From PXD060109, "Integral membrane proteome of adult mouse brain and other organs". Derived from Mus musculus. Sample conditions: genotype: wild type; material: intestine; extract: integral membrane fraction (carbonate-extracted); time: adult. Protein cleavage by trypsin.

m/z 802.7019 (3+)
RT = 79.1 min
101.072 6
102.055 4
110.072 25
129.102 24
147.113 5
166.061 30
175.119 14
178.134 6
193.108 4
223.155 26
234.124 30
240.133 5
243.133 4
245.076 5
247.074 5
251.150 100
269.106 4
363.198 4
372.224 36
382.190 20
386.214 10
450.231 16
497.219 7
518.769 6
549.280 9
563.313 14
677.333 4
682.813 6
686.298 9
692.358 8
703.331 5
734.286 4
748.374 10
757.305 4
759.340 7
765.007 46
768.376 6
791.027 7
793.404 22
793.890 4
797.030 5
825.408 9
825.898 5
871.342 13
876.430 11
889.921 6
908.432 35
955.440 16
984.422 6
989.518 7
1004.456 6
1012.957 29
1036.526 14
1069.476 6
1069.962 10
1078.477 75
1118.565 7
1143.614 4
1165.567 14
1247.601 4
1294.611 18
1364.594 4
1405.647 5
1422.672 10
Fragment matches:
y1 +R 175.12
y3 +ST 363.20
y4 +S 450.23
y5 +I 563.31
y6 +E 692.36
y7 +T 793.40
y8 +D 908.43
y9 +K 1036.53
y9^2+ 518.77
y10 +E 1165.57
y11 +E 1294.61
y12 +Q 1422.67
y13^2+ +L 768.38
y14^2+ +N 825.41
y15^2+ +E 889.92
y16^2+ +M 955.44
y17^2+ +D 1012.96
y18^2+ +M 1078.48
y19^3+ +H 765.01
b2 +LH 251.15
b3 +M 382.19
b4 +D 497.22
b6 +ME 757.31
b7 +N 871.34
b8 +L 984.42
y12-NH3 1405.65
y12-NH3^2+ 703.33
y18-H2O^2+ 1069.48
y18-NH3^2+ 1069.96
a2 223.16
parent-NH3^3+ 797.03
internal EI 243.13
internal MD 247.07
internal HM 269.11
Q immonium 101.07
E immonium 102.06
H immonium 110.07
Possible identities:
#1 LHMDMENLQEEKDTEISSTR, 0.99
PTMs: none
Formula: C97H160N28O39S2
Matched intensity: 70%
Cleavages seen: 18 of 19
Species: Mus musculus
Order not fixed by the main ion series: S18-T19